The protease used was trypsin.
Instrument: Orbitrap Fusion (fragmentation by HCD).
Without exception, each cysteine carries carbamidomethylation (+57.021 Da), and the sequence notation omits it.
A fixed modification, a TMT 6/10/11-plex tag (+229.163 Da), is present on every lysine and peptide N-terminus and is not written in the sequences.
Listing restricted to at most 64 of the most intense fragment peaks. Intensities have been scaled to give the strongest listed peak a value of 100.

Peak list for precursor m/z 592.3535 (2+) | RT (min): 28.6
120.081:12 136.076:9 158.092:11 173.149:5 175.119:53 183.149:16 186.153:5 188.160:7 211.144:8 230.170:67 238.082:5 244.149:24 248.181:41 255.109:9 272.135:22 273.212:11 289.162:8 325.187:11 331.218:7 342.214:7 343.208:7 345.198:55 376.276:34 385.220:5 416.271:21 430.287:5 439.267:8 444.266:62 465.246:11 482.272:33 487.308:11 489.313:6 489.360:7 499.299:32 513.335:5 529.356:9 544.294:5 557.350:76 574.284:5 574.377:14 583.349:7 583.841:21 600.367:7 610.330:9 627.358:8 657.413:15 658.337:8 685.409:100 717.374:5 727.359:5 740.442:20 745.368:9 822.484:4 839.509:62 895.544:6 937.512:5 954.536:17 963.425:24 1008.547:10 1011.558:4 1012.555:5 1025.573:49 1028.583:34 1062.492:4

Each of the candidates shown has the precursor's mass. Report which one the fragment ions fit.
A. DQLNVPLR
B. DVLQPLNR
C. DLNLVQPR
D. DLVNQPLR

Answer: B

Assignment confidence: near certain, 99%
Peak annotations: [(685.409, "b4"), (557.350, "b3"), (230.170, "tag ion"), (839.509, "y7"), (444.266, "b2"), (345.198, "b1"), (175.119, "y1"), (482.272, "y4-NH3"), (499.299, "y4"), (272.135, "y2-NH3"), (583.841, "p-NH3^2"), (416.271, "a2"), (740.442, "y6"), (183.149, "int(PL-CO)"), (657.413, "a4"), (325.187, "int(PLN)"), (158.092, "y1-NH3"), (529.356, "a3"), (610.330, "y5-NH3"), (289.162, "y2"), (211.144, "int(PL)"), (627.358, "y5"), (583.349, "p-H2O^2"), (895.544, "b6"), (385.220, "y3-NH3"), (822.484, "y7-NH3")]